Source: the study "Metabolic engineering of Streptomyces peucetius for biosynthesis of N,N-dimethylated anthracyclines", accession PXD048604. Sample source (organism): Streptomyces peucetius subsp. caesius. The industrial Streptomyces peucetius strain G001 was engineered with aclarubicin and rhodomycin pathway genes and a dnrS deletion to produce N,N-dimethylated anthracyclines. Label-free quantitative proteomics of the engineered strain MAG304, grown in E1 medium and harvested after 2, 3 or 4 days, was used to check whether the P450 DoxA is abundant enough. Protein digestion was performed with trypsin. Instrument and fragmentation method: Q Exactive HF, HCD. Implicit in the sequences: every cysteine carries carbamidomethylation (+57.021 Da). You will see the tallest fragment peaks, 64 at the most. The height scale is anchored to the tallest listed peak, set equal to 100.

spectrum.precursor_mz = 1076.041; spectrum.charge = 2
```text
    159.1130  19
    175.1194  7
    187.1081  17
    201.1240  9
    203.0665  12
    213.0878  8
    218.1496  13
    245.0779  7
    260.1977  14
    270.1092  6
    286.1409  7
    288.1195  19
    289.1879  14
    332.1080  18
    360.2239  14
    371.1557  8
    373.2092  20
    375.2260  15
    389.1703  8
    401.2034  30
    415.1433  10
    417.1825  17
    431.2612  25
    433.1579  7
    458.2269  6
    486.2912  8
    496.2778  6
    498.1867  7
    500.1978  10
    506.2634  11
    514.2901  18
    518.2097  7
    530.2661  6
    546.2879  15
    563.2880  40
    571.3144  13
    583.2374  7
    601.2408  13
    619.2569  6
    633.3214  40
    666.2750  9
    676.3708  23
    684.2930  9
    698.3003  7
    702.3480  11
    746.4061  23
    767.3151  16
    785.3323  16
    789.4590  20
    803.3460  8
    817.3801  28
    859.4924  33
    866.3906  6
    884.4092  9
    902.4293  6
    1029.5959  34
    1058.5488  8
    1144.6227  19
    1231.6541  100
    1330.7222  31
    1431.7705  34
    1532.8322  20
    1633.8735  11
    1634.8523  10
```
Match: SVSDETTTVSDGILLSDAAAAK [50%]; SVSDETTTVSDGIILSDAAAAK [50%]
Measured neutral mass: 2150.067 Da
Peaks accounted for (top candidate):
ion	m/z
a2	159.11
b2	187.11
y2-NH3	201.12
internal SD	203.07
y2	218.15
internal DE	245.08
internal DGI	286.14
y3	289.19
internal SDE	332.11
y4	360.22
b4-H2O	371.16
b4	389.17
y5	431.26
internal SDET	433.16
b5-H2O	500.20
b5	518.21
y6	546.29
b6-H2O	601.24
b6	619.26
y7	633.32
y8	746.41
b8-H2O	803.35
y9	859.49
y11	1029.60
y12	1144.62
y13	1231.65
y14	1330.72
y15	1431.77
y16	1532.83
y17	1633.87